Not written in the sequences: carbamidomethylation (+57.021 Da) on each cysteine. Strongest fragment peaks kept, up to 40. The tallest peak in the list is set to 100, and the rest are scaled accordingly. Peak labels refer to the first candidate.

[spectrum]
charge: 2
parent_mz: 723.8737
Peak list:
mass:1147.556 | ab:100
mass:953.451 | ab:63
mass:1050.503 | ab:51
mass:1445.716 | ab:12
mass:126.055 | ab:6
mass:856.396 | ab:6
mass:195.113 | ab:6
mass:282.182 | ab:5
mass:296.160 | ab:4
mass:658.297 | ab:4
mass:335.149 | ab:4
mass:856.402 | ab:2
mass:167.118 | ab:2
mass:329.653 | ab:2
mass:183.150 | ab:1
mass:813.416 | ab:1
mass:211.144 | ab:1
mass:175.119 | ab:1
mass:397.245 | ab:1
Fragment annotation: y1 = 175.12, y2 = 335.15, y5 = 658.30, y7 = 856.40, y8 = 953.45, y9 = 1050.50, y10 = 1147.56, b4 = 397.25, b3-H2O = 282.18, int(PP-CO) = 167.12, int(LP-CO) = 183.15, int(PP) = 195.11, int(LP) = 211.14, int(PPT) = 296.16
Suggested sequence: VSLPPPPTPPECR [99%]
PTMs: only the fixed ones
Molecular formula: C64H103N17O19S
Theoretical neutral mass: 1445.7337 Da
Precursor mass error: -0.6 ppm
Backbone bonds with an ion: 7 of 12
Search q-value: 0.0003
Source protein: UMOD/GP2/OIT3-like D8C domain-containing protein (NEMVEDRAFT_v1g239786, A7RPI5)
Protein positions: 559-571
Order taken from the database: V1-L3, P7-T8, P9-E11

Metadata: The biological source of the sample is Nematostella vectensis. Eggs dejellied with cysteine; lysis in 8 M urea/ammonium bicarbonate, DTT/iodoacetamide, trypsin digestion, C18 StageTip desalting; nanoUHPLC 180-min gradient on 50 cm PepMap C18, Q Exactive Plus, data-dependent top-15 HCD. Cleaved with trypsin. The software merged each recognised isotope cluster into one peak at charge 1.